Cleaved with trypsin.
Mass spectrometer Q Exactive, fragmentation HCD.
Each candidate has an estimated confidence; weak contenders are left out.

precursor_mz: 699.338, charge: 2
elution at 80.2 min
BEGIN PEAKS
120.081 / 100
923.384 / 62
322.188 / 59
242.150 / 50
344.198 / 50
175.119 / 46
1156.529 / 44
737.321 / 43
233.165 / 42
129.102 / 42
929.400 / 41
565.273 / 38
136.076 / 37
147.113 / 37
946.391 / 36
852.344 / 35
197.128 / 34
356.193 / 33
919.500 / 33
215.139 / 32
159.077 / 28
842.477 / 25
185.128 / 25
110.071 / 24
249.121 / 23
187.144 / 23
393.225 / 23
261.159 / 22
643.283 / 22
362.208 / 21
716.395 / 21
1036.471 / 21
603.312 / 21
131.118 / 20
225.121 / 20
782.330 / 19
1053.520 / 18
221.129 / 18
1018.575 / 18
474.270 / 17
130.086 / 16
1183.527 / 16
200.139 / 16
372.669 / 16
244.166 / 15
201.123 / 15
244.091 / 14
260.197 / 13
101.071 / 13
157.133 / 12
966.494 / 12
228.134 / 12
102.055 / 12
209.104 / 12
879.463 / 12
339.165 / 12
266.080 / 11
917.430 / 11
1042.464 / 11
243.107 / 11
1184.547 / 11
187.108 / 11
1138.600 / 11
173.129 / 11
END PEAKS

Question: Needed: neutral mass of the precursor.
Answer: Take the m/z, subtract 1.00728, multiply what remains by 2, and you get 1396.661 Da.

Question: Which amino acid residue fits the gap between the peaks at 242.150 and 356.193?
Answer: The step is 114.043; asparagine (N) has residue mass 114.043 and matches it.

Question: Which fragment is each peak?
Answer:
  175.119 y1 +R
  322.188 y2 +F
  782.330 y6
  929.400 y7 +F
  1156.529 y9 +NI
  242.150 b2 +IQ
  356.193 b3 +N
  225.121 b2-NH3
  339.165 b3-NH3
  101.071 imm(Q)
  102.055 imm(E)
  120.081 imm(F)

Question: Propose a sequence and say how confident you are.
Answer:
1. IQNIFSEEDFR	99%

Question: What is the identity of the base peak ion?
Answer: m/z 120.081, ion imm(F), the immonium ion of phenylalanine.

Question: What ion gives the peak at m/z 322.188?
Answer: The ion observed at m/z 322.188 is y2. It represents the last 2 residues (FR), charge 1+.